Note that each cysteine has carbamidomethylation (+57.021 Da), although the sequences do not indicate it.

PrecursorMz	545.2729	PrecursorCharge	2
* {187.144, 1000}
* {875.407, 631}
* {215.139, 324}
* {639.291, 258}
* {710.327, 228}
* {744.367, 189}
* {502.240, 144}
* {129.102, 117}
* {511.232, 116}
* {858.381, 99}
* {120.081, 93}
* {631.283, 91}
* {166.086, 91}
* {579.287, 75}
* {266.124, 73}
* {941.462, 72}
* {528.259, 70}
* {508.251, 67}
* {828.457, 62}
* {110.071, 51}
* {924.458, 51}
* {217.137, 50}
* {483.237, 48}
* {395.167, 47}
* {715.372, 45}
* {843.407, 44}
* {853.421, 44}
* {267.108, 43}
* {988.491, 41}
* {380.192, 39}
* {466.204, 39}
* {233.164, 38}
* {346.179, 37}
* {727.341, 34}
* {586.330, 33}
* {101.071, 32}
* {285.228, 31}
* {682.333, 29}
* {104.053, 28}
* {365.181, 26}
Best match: TLMLEHQAF
How sure: 0.99
Mods: none
Theoretical neutral mass: 1088.5325 Da
Precursor error: -1.1 ppm
Bond coverage: 8 of 8
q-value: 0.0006
Protein match: Transformation/transcription domain-associated protein (TRRAP, Q9Y4A5)
Residues: 2707-2715
Stretches of unproven order: none
Peak annotations: a2 = 187.14 | y7 = 875.41 | b2 = 215.14 | y6 = 744.37 | y4 = 502.24 | int. MLEH = 511.23 | y7-NH3 = 858.38 | F immonium = 120.08 | y5 = 631.28 | y1 = 166.09 | int. HQ = 266.12 | int. LEHQ = 508.25 | H immonium = 110.07 | b8 = 924.46 | int. EHQ = 395.17 | b7 = 853.42 | int. EH = 267.11 | y8 = 988.49 | int. LEH = 380.19 | int. EHQA = 466.20 | b3 = 346.18 | y6-NH3 = 727.34 | Q immonium = 101.07 | M immonium = 104.05 | y3 = 365.18

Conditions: Protease: none. Data were collected on Orbitrap Fusion Lumos.